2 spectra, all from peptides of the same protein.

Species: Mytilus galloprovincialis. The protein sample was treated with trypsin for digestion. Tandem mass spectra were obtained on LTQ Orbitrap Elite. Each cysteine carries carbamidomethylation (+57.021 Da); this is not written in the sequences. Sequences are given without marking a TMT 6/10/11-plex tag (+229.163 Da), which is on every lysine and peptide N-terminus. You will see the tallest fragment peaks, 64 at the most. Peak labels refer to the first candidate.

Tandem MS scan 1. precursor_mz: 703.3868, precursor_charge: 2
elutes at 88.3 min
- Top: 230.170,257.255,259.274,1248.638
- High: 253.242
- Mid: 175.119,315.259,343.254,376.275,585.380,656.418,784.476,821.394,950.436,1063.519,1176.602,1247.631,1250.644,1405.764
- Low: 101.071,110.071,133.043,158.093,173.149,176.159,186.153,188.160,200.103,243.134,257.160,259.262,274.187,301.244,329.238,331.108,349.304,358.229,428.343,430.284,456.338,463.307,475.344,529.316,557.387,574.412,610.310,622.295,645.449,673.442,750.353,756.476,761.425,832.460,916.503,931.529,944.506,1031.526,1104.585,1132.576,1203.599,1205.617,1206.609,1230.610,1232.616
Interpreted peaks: 175.119 [y1 +R]; 274.187 [y2 +V]; 622.295 [y5 +CST]; 750.353 [y6 +Q]; 821.394 [y7 +A]; 950.436 [y8 +E]; 1063.519 [y9 +L]; 343.254 [b1 +L]; 456.338 [b2 +L]; 585.380 [b3 +E]; 656.418 [b4 +A]; 784.476 [b5 +Q]; 944.506 [b6 +C]; 1132.576 [b8 +ST]; 158.093 [y1-NH3]; 257.160 [y2-NH3]; 315.259 [a1]; 428.343 [a2]; 557.387 [a3]; 756.476 [a5]; 1104.585 [a8]; 1405.764 [p]; 101.071 [Q immonium]; 133.043 [C(cam) immonium]; 230.170 [intact tag]
Peptide call: LLEAQCSTVR - very high, 99%
Probably co-isolated: VTTTEAVVK (2+, m/z 703.44): 376.275 [y1]; 430.284 [b2]; 475.344 [y2]; 574.412 [y3]; 645.449 [y4]; 761.425 [b5]; 832.460 [b6]; 931.529 [b7]

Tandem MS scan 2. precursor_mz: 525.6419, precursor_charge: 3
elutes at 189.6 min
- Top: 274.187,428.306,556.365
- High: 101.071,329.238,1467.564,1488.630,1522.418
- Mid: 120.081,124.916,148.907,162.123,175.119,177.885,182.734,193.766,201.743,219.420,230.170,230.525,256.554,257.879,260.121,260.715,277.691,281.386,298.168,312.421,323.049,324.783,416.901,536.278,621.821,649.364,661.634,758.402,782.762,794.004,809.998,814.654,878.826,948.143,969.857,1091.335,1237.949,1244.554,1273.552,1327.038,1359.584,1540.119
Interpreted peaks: 175.119 [y1 +R]; 274.187 [y2 +V]; 536.278 [y4 +FD]; 649.364 [y5 +L]; 329.238 [b1 +V]; 428.306 [b2 +V]; 556.365 [b3 +Q]; 101.071 [Q immonium]; 120.081 [F immonium]; 230.170 [intact tag]
Peptide call: VVQLQELFDVR - very high, 99%

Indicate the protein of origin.
Dynein heavy chain, axonemal (MGAL_10B018576, A0A8B6FGA8).